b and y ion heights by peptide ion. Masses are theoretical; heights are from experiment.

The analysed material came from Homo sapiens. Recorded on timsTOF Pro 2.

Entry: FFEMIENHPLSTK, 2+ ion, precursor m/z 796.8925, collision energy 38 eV
295.14/0.47 [b2]
424.19/0.23 [b3]
545.33/0.87 [y5]
555.23/0.29 [b4]
668.31/0.21 [b5]
682.39/0.37 [y6]
796.43/0.71 [y7]
797.35/0.66 [b6]
925.47/1.00 [y8]
1038.56/0.36 [y9]
1048.46/0.49 [b8]
1169.60/0.23 [y10]
1258.59/0.34 [b10]
1298.64/0.19 [y11]
1345.62/0.35 [b11]

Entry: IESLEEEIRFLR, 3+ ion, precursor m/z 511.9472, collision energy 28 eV
243.13/0.08 [b2]
288.20/0.08 [y2]
330.17/0.14 [b3]
352.73/0.11 [y5^2]
417.25/0.22 [y6^2]
435.27/0.14 [y3]
443.25/0.11 [b4]
481.77/0.18 [y7^2]
546.30/0.23 [y8^2]
550.29/0.09 [b9^2]
572.29/0.11 [b5]
602.84/0.21 [y9^2]
646.35/0.40 [y10^2]
704.46/0.09 [y5]
710.88/1.00 [y11^2]
830.38/0.08 [b7]
1091.58/0.08 [y8]

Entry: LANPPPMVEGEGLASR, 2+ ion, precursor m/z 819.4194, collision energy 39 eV
262.15/0.87 [y2]
299.17/0.80 [b3]
396.22/0.87 [b4]
493.28/0.46 [b5]
503.29/0.45 [y5]
590.33/0.31 [b6]
689.36/0.49 [y7]
818.40/0.56 [y8]
820.44/0.95 [b8]
917.47/0.25 [y9]
949.48/0.37 [b9]
1006.50/0.32 [b10]
1048.51/0.43 [y10]
1145.56/0.57 [y11]
1242.61/1.00 [y12]
1339.67/0.28 [y13]
1453.71/0.23 [y14]

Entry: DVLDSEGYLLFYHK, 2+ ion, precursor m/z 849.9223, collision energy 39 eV
447.24/0.90 [y3]
594.30/0.18 [y4]
659.29/0.68 [b6]
707.39/1.00 [y5]
820.47/0.95 [y6]
879.37/0.57 [b8]
1040.56/0.83 [y8]
1105.54/0.18 [b10]
1256.63/0.90 [y10]
1371.66/0.48 [y11]

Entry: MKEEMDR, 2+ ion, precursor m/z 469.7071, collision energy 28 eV
260.14/0.09 [b2]
389.19/0.09 [b3]
421.19/0.10 [y3]
518.23/0.06 [b4]
550.23/0.21 [y4]
649.27/0.06 [b5]
679.27/1.00 [y5]
764.30/0.07 [b6]
807.37/0.15 [y6]

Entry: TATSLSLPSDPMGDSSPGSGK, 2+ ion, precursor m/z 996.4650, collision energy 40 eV
445.24/0.65 [y5]
474.26/1.00 [b5]
561.29/0.38 [b6]
674.37/0.36 [b7]
734.33/0.17 [y8]
791.35/0.36 [y9]
973.48/0.35 [b10]
1019.45/0.52 [y11]
1070.54/0.16 [b11]
1201.58/0.87 [b12]
1221.51/0.94 [y13]
1318.56/0.73 [y14]
1518.67/0.36 [y16]

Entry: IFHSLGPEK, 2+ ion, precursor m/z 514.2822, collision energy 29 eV
373.21/0.29 [y3]
398.22/0.30 [b3]
430.23/0.46 [y4]
485.25/0.23 [b4]
543.31/0.32 [y5]
598.33/0.30 [b5]
630.35/0.51 [y6]
655.36/0.24 [b6]
752.41/0.05 [b7]
767.40/1.00 [y7]
881.45/0.44 [b8]
914.47/0.30 [y8]

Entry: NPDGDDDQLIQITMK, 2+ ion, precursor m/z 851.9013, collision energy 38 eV
327.13/0.89 [b3]
384.15/0.73 [b4]
492.29/0.92 [y4]
499.18/0.84 [b5]
620.34/0.97 [y5]
729.23/0.71 [b7]
733.43/0.90 [y6]
846.51/0.49 [y7]
970.37/0.37 [b9]
974.57/0.70 [y8]
1089.60/0.32 [y9]
1211.52/0.14 [b11]
1319.65/1.00 [y11]
1425.65/0.62 [b13]
1491.70/0.70 [y13]

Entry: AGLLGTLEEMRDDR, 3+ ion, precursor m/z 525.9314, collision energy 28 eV
242.15/0.07 [b3]
290.15/0.11 [y2]
346.66/0.05 [y5^2]
355.23/0.04 [b4]
411.18/0.06 [y6^2]
412.26/0.06 [b5]
475.70/0.08 [y7^2]
532.25/0.07 [y8^2]
582.77/0.09 [y9^2]
611.28/1.00 [y10^2]
667.82/0.76 [y11^2]
692.31/0.05 [y5]
724.36/0.14 [y12^2]
752.87/0.07 [y13^2]
950.40/0.04 [y7]
1334.64/0.02 [y11]

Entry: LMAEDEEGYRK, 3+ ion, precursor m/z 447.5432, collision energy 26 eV
316.17/0.29 [b3]
391.20/0.31 [y6^2]
448.71/0.33 [y7^2]
513.23/0.34 [y8^2]
523.30/0.32 [y4]
548.75/1.00 [y9^2]
614.27/0.93 [y10^2]
652.34/0.37 [y5]
781.38/0.40 [y6]
896.41/0.18 [y7]
1025.45/0.28 [y8]
1096.49/0.14 [y9]